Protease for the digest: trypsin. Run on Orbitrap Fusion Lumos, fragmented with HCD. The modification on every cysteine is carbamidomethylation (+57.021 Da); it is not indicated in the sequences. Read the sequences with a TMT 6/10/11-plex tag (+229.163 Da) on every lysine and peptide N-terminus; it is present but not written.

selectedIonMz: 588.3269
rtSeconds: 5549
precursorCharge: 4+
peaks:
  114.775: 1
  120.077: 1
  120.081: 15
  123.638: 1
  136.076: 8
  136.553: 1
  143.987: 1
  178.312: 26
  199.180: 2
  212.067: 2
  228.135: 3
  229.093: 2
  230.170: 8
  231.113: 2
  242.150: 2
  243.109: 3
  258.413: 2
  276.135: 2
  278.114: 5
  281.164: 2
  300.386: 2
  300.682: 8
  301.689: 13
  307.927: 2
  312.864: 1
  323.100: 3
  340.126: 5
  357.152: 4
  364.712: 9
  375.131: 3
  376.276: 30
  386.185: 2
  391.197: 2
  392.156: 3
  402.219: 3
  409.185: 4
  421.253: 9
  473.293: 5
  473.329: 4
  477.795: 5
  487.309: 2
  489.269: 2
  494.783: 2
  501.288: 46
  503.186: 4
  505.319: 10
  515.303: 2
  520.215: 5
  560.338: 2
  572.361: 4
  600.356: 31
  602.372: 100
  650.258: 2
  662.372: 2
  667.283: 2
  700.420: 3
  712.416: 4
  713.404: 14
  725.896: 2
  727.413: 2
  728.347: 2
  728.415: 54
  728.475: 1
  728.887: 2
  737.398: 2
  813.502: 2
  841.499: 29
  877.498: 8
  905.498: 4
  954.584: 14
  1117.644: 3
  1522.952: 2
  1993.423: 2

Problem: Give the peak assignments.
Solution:
120.081: immonium F
136.076: immonium Y
228.135: internal VQ
229.093: internal NN
230.170: whole tag
242.150: internal QL
243.109: internal NQ
276.135: internal QF
278.114: internal YN
301.689: y3^2
357.152: internal NNQ
376.276: y1
391.197: internal IYN
392.156: internal YNN
402.219: b2
473.293: a3
487.309: y2-18
501.288: b3
505.319: y2
520.215: internal YNNQ
572.361: a4
600.356: b4
602.372: y3
700.420: a5
712.416: y4-18
713.404: y4-17
728.415: b5
813.502: a6
841.499: b6
877.498: y5
954.584: b7
1117.644: b8

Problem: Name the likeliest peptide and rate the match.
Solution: {"N(deam)GVVQLIYNNQFQPEK": "98%"}